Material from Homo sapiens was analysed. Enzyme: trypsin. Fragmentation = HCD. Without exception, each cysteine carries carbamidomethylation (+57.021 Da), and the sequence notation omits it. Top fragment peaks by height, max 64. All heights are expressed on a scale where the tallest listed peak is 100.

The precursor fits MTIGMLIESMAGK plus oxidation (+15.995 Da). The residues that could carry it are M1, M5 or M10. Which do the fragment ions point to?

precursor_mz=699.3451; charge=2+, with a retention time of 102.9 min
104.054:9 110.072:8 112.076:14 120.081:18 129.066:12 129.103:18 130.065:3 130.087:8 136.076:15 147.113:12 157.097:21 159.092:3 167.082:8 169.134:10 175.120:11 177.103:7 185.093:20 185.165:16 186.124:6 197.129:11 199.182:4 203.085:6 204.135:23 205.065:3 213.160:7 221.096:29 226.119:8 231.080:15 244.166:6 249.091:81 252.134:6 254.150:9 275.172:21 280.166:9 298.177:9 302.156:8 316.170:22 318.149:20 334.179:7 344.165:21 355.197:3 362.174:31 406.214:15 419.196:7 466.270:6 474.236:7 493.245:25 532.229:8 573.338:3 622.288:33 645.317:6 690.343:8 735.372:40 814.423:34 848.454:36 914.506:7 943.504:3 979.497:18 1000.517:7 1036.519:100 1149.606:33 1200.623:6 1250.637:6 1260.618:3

b2 at 249.091, y10 at 1036.519 and y11 at 1149.606 can be explained by M1 but not by M5. Checked against b2 at 249.091, y7 at 735.372 and y10 at 1036.519: M1 fits, no fit for M10. The site is M1: M(+15.99)TIGMLIESMAGK.

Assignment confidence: very high
Peaks accounted for:
147.113  y1
204.135  y2
275.172  y3
406.214  y4
493.245  y5
622.288  y6
735.372  y7
848.454  y8
979.497  y9
1036.519  y10
1149.606  y11
249.091  b2
362.174  b3
419.196  b4
129.103  y1-H2O
130.087  y1-NH3
186.124  y2-H2O
185.093  b2-CH4SO
231.080  b2-H2O
298.177  b3-CH4SO
344.165  b3-H2O
355.197  b4-CH4SO
532.229  b5-H2O
645.317  b6-H2O
221.096  a2
334.179  a3
690.343  parent-H2O(2+)
129.066  internal AG
203.085  internal MA
302.156  internal IGM
104.054  M immonium